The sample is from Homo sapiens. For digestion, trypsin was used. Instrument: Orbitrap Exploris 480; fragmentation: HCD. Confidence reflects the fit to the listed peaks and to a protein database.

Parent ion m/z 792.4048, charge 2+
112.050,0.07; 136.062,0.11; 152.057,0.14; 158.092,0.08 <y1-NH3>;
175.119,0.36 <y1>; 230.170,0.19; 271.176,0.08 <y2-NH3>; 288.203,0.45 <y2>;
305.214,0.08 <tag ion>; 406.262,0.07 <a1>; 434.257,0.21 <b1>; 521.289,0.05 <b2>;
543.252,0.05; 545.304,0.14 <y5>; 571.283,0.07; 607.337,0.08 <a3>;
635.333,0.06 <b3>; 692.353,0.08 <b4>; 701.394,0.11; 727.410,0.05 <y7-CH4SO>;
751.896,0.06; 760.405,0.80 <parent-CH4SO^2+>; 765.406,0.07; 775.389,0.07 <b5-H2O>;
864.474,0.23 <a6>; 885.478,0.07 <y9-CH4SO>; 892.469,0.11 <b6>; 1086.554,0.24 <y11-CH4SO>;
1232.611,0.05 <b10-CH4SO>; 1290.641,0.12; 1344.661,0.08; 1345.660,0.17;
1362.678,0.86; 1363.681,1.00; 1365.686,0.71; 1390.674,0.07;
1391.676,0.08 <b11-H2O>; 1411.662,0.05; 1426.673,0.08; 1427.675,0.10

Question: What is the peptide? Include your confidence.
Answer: [+304.2071]-ESNGTVM[+15.9949]GAELR (secure)

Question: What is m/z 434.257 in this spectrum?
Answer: What appears at m/z 434.257 is b1, namely the first residue (E), charge 1+.

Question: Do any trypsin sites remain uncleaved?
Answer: No, none.

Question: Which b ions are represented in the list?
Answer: b1, b2, b3, b4 and b6.